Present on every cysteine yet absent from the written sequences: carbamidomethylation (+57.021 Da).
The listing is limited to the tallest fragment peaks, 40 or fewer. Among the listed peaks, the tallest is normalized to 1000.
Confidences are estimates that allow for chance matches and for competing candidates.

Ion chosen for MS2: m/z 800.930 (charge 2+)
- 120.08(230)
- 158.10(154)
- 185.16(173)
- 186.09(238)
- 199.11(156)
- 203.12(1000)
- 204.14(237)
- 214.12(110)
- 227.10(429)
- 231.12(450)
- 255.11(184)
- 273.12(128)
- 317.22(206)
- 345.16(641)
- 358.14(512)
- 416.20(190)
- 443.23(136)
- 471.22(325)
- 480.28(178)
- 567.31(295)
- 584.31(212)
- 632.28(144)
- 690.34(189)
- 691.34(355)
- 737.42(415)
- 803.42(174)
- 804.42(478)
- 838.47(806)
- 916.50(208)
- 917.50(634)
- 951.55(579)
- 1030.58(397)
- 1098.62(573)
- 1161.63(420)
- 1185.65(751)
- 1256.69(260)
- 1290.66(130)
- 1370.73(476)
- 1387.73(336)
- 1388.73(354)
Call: MVNASFITGLSYLGK (fairly confident, 90%)
Modifications: none
Formula: C73H117N17O21S
Cleavages seen: 11 of 14
Fragment ions:
- 120.08(230) [Imm-F]
- 158.10(154) [unknown]
- 185.16(173) [unknown]
- 186.09(238) [internal-NA]
- 199.11(156) [unknown]
- 203.12(1000) [a2]
- 204.14(237) [y2]
- 214.12(110) [internal-VN]
- 227.10(429) [unknown]
- 231.12(450) [b2]
- 255.11(184) [internal-NAS-H2O]
- 273.12(128) [internal-NAS]
- 317.22(206) [y3]
- 345.16(641) [b3]
- 358.14(512) [unknown]
- 416.20(190) [b4]
- 443.23(136) [unknown]
- 471.22(325) [unknown]
- 480.28(178) [y4]
- 567.31(295) [y5]
- 584.31(212) [unknown]
- 632.28(144) [b6-H2O]
- 690.34(189) [unknown]
- 691.34(355) [unknown]
- 737.42(415) [y7]
- 803.42(174) [unknown]
- 804.42(478) [unknown]
- 838.47(806) [y8]
- 916.50(208) [unknown]
- 917.50(634) [unknown]
- 951.55(579) [y9]
- 1030.58(397) [unknown]
- 1098.62(573) [y10]
- 1161.63(420) [unknown]
- 1185.65(751) [y11]
- 1256.69(260) [y12]
- 1290.66(130) [unknown]
- 1370.73(476) [y13]
- 1387.73(336) [unknown]
- 1388.73(354) [unknown]

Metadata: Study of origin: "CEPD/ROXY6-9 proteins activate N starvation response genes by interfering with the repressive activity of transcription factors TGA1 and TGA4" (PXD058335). Organism: Arabidopsis thaliana. The sample: strain: Col-0; material: root; treatment: biotin 150 µM, 1 h; extract: streptavidin pull-down of biotinylated proteins. Digestion was done with trypsin. The experiment used Q Exactive HF as its mass spectrometer. The peak lists were processed by MaxQuant, which moves fragments of known charge to their 1+ m/z.